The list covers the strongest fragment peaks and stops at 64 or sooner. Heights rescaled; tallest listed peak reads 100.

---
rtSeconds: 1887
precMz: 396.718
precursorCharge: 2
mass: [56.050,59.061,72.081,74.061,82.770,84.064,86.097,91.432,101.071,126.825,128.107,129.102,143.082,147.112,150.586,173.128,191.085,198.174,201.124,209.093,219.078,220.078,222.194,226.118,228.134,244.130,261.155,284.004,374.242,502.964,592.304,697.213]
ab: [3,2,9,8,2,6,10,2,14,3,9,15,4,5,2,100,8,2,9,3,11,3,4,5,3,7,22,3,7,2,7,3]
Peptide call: TVSMINK
How sure: good
Modifications: none
Chemical formula: C33H61N9O11S
Share of listed intensity explained: 75%
Cleavages seen: 4 of 6
Ions assigned: 72.08 (immonium V), 74.06 (a1), 86.10 (immonium L/I), 129.10 (y1-H2O), 147.11 (y1), 173.13 (a2), 191.09 (SM-CO internal), 201.12 (b2), 219.08 (SM internal), 228.13 (IN internal), 244.13 (y2-NH3), 261.16 (y2), 374.24 (y3), 592.30 (y5)

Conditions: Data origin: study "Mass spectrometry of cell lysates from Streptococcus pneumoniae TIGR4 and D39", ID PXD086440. Species listed for the study: Streptococcus pneumoniae TIGR4 and Streptococcus pneumoniae D39. enzyme=trypsin. Instrument | Q Exactive HF.